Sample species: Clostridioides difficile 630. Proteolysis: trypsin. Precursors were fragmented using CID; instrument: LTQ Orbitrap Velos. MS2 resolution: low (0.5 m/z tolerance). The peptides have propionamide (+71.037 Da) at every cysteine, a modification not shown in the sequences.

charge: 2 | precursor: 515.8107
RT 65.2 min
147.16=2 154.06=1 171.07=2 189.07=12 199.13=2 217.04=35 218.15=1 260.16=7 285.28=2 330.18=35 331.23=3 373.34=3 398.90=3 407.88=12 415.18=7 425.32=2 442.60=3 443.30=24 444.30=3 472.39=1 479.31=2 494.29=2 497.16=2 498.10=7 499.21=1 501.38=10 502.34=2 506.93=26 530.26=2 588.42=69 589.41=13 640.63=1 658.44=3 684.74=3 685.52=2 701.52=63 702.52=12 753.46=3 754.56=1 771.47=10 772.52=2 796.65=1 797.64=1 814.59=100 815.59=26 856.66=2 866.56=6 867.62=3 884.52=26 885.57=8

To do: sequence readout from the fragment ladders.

The precursor's neutral mass is 1029.607 Da, given m/z 515.8107 and charge 2+.

y-ion series, C-terminus onward, starting at 19.018 (water plus a proton):
y1 147.16: +128.14 = K/Q
y2 260.16: +113.00 = L/I
y3 373.34: +113.18 = L/I
y4 501.38: +128.04 = K/Q
y5 588.42: +87.04 = S
y6 701.52: +113.10 = L/I
y7 814.59: +113.07 = L/I
Interval from the last y ion to the full peptide (MH+): 216.02 = a gap that could be D + T, or E + S

In the b series, reading runs from the N-terminus and begins at a proton (1.007):
b2 217.04: +216.03 = a gap that could be D + T, or E + S
b3 330.18: +113.14 = L/I
b4 443.30: +113.12 = L/I
b5 530.26: +86.96 = S
b6 658.44: +128.18 = K/Q
b7 771.47: +113.03 = L/I
b8 884.52: +113.05 = L/I
Step from the last b ion to MH+ less water: 128.08 = K/Q

Reading, N- to C-terminus: [216.03 Da]LLS(K/Q)LL(K/Q) (unresolved stretches are given as masses). Each L may be isoleucine.

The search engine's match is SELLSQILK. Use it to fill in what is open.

216.03: SE, 216.075 by calculation
Its calculated mass is 1029.607 Da, and the precursor gives 1029.607.

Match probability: 99%
Peak annotations: y1 at 147.16, a2 at 189.07, b2-H2O at 199.13, b2 at 217.04, y2 at 260.16, b3 at 330.18, y3 at 373.34, y7-H2O^2 at 398.90, y7^2 at 407.88, b4-H2O at 425.32, b4 at 443.30, b4+i at 444.30, y4 at 501.38, parent-H2O^2 at 506.93, b5 at 530.26, y5 at 588.42, y5+i at 589.41, b6 at 658.44, y6 at 701.52, y6+i at 702.52, b7-H2O at 753.46, b7-H2O+i at 754.56, b7 at 771.47, b7+i at 772.52, y7 at 814.59, y7+i at 815.59, b8-H2O at 866.56, b8 at 884.52, b8+i at 885.57